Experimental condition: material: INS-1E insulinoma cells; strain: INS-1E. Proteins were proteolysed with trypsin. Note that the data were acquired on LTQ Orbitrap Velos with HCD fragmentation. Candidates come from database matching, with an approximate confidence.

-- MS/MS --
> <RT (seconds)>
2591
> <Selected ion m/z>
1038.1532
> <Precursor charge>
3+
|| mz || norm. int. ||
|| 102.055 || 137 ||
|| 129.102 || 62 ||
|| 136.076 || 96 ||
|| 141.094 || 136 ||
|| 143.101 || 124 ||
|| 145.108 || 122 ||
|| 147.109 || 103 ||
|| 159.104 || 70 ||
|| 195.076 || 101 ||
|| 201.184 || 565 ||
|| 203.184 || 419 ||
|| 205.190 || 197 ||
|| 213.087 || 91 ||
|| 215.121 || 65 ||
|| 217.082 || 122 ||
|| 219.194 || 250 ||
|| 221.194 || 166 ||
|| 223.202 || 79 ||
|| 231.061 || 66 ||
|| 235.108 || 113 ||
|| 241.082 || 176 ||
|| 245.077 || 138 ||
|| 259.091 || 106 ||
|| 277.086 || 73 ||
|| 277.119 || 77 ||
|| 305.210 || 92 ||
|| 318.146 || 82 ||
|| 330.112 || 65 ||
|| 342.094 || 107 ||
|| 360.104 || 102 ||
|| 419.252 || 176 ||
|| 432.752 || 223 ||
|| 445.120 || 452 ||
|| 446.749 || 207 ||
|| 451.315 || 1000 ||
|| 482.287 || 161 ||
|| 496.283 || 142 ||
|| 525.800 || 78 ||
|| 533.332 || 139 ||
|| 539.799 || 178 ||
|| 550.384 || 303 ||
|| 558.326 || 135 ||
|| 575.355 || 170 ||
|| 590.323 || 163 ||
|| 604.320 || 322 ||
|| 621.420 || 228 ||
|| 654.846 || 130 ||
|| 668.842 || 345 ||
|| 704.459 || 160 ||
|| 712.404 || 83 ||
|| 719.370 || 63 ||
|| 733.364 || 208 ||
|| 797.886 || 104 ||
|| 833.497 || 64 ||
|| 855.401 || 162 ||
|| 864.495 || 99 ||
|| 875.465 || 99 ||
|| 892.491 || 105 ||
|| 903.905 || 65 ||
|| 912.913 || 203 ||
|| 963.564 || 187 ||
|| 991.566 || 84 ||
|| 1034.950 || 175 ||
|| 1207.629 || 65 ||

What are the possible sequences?
[iTRAQ8plex]-NRPGYVSEEEEDDEDFEM[Oxidation]AVK[iTRAQ8plex] 0.99

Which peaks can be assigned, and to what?
immonium E at 102.055, immonium Y at 136.076, int(SE) at 217.082, int(DD) at 231.061, int(EE-18) at 241.082, int(ED) at 245.077, int(EE) at 259.091, int(EM[Oxidation]) at 277.086, int(FE) at 277.119, intact tag at 305.210, int(PGY) at 318.146, int(EDD-18) at 342.094, int(EDD) at 360.104, b1 at 419.252, b5^2+ at 446.749, y1 at 451.315, b6^2+ at 496.283, b7^2+ at 539.799, y2 at 550.384, b2-17 at 558.326, b2 at 575.355, b8^2+ at 604.320, y3 at 621.420, b9^2+ at 668.842, y4-64 at 704.459, b4-17 at 712.404, b10^2+ at 733.364, b11^2+ at 797.886, y5-64 at 833.497, b12^2+ at 855.401, a5 at 864.495, b5-17 at 875.465, b5 at 892.491, b13-18^2+ at 903.905, b13^2+ at 912.913, a6 at 963.564, b6 at 991.566, b15^2+ at 1034.950, b8 at 1207.629

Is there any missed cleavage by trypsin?
Count: 0.

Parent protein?
E3 SUMO-protein ligase RanBP2 (Ranbp2, A0A8I5YC36, Rattus norvegicus), residues 2560 to 2580.

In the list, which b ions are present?
b1, b2, b5, b6, b7, b8, b9, b10, b11, b12, b13 and b15.